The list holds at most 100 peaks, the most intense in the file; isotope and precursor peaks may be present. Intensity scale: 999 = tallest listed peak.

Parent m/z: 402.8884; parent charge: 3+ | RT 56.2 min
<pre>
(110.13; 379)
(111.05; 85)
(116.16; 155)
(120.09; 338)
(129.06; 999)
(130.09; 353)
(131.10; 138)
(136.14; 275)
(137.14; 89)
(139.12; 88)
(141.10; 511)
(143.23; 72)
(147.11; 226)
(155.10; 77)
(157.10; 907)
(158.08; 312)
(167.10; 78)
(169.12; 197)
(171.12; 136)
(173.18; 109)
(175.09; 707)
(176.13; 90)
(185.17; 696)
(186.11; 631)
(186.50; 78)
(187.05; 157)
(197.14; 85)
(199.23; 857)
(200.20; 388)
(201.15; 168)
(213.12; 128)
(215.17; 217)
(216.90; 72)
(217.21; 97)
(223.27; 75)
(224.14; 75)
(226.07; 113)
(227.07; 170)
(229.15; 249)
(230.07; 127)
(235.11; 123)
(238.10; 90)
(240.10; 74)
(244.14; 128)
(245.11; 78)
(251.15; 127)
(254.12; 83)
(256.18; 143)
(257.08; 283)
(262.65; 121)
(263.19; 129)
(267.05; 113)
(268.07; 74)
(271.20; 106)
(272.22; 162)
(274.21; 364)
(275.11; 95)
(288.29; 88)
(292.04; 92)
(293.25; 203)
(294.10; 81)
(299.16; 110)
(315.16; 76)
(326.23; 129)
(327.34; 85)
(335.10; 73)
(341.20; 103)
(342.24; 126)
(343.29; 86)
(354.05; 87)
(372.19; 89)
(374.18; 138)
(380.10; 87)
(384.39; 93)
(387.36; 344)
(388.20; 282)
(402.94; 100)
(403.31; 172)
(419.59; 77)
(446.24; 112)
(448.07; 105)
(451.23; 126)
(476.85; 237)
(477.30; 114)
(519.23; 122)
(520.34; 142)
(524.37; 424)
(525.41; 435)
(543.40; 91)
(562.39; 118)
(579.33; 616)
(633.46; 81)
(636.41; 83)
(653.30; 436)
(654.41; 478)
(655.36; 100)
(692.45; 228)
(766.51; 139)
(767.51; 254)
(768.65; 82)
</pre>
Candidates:
1. SPAGGALEHLVR | near certain
Mods: none; Chemical formula: C52H87N17O16; Theoretical neutral mass: 1205.6517 Da; Mass error: -6.9 ppm; Share of listed intensity explained: 24%; Bonds covered: 9 of 11; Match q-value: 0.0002; Precursor neutral mass: 1205.643 Da
Peak assignments: a2 or y1-H2O 157.10, y1 175.09, b2 185.17, y5 653.30, y4 524.37, H immonium 110.13, y2 274.21, y3 387.36, y6 766.51, b8(2+) or a5 342.24, y8(2+) 448.07, b2-H2O 167.10, y7(2+) 419.59

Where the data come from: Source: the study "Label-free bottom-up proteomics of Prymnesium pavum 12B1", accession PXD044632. Organism(s): Prymnesium parvum. Experimental condition: strain: 12B1; material: lyophilized cell pellet; extract: tryptic peptides (urea/SDS lysate). Protease used: trypsin. Instrument: Orbitrap Fusion (fragmentation by HCD). The fragment scans are low resolution (about ±0.5 m/z).